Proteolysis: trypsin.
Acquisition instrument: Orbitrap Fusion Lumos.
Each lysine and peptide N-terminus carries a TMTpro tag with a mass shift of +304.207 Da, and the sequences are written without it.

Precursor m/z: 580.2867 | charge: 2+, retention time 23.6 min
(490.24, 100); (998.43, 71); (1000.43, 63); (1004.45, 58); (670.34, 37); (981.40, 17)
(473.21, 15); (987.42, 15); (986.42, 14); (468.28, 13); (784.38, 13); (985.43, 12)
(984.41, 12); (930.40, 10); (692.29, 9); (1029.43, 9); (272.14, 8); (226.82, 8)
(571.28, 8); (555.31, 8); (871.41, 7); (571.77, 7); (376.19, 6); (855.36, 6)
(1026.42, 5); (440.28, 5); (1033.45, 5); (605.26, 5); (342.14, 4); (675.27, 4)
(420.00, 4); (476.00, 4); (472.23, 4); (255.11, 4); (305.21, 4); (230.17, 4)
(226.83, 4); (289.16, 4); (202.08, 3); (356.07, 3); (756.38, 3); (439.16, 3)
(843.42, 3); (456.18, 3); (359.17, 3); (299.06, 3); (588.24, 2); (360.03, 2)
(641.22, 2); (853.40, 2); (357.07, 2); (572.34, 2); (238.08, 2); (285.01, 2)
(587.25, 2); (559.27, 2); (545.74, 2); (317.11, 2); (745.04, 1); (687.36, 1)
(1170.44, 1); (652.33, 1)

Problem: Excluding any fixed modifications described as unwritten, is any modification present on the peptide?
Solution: No, there is none to report.

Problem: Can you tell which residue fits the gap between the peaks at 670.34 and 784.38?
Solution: The peaks are 114.04 apart, matching asparagine (N) with residue mass 114.04.

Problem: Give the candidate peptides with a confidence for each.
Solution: YSDNSNR - 99%

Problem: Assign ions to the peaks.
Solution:
y4: 490.24
b3: 670.34
y4-NH3: 473.21
b1: 468.28
b4: 784.38
y6: 692.29
y2-NH3: 272.14
parent-H2O++: 571.28
b2: 555.31
b5: 871.41
parent-NH3++: 571.77
y3: 376.19
a1: 440.28
y5: 605.26
y6-NH3: 675.27
y4-H2O: 472.23
cleaved tag: 305.21
y2: 289.16
internal NS: 202.08
a4: 756.38
y3-NH3: 359.17
y5-NH3: 588.24
b5-H2O: 853.40
y5-H2O: 587.25
internal SDN: 317.11
b3-H2O: 652.33

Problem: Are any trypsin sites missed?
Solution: Zero missed sites.